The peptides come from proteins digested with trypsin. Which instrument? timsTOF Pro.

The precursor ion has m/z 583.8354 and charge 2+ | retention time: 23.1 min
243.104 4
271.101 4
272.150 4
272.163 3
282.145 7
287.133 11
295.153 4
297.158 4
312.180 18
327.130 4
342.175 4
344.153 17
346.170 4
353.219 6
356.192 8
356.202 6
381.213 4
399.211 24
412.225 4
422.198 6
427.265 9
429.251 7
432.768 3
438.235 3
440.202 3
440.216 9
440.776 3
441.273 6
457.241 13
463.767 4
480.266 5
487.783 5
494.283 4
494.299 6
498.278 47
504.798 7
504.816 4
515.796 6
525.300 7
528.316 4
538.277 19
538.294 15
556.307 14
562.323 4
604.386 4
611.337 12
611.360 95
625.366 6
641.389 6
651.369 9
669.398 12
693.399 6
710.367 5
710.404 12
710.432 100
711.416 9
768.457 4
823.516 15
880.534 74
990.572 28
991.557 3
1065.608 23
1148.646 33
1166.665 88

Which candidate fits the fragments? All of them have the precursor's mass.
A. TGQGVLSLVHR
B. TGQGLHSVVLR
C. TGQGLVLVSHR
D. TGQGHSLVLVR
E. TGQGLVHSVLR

C, that is, TGQGLVLVSHR.

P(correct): 0.99
Marked peaks:
mz,ion
710.432,y6
611.360,y5
1166.665,prec
880.534,y8
498.278,y4
990.572,y9-H2O
399.211,y3
1065.608,y10
312.180,y2
344.153,b4
823.516,y7
538.294,b6-H2O
556.307,b6
457.241,b5
669.398,b7
287.133,b3
440.216,b5-NH3
356.192,int GQGL
504.798,y9^2
693.399,y6-NH3
480.266,y4-H2O
487.783,b10-H2O^2
295.153,y2-NH3
327.130,b4-NH3
768.457,b8
528.316,a6
991.557,y9-NH3
440.776,y8^2